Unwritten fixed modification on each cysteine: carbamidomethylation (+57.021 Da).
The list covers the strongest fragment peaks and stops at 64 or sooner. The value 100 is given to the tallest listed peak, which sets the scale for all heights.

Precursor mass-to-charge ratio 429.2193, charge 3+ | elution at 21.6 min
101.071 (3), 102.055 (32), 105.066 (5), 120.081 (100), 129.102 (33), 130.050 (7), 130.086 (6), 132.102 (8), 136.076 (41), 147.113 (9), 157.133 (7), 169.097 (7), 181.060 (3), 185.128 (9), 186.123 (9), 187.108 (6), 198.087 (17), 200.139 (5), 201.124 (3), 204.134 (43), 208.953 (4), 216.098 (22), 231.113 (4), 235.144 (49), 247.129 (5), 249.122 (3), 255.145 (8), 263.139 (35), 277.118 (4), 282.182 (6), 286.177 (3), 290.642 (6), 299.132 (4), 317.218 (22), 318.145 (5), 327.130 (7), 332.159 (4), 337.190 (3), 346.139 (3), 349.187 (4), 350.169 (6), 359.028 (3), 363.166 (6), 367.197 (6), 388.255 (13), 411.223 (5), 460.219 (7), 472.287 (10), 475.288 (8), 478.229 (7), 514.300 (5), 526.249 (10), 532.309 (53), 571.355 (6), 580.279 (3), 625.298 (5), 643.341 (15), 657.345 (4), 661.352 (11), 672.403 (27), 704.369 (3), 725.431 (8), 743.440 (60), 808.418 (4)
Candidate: YVSQFEGSALGK
How sure: confident
Precursor mass error: +0.8 ppm
Explained intensity: 71%
Cleavages seen: 10 of 11
Taxon: Homo sapiens
Annotated peaks:
  147.113 y1
  204.134 y2
  317.218 y3
  388.255 y4
  475.288 y5
  532.309 y6
  661.352 y7
  808.418 y8
  263.139 b2
  350.169 b3
  478.229 b4
  625.298 b5
  129.102 y1-H2O
  130.086 y1-NH3
  186.123 y2-H2O
  187.108 y2-NH3
  514.300 y6-H2O
  643.341 y7-H2O
  332.159 b3-H2O
  460.219 b4-H2O
  235.144 a2
  157.133 internal AL-CO
  185.128 internal AL
  198.087 internal SQ-H2O
  216.098 internal SQ
  249.122 internal FE-CO
  277.118 internal FE
  363.166 internal SQF
  101.071 Q immonium
  102.055 E immonium
  120.081 F immonium
  136.076 Y immonium

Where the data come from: In terms of species, the sample is from Homo sapiens. Conditions of this sample: material: high density lipoprotein (HDL) particles; clinical group: chronic heart failure, NYHA class IIIb; fraction: SCX salt step 10 mM; method: 2D SCX/RP LC-MS/MS, Q Exactive. Which fragmentation method? HCD.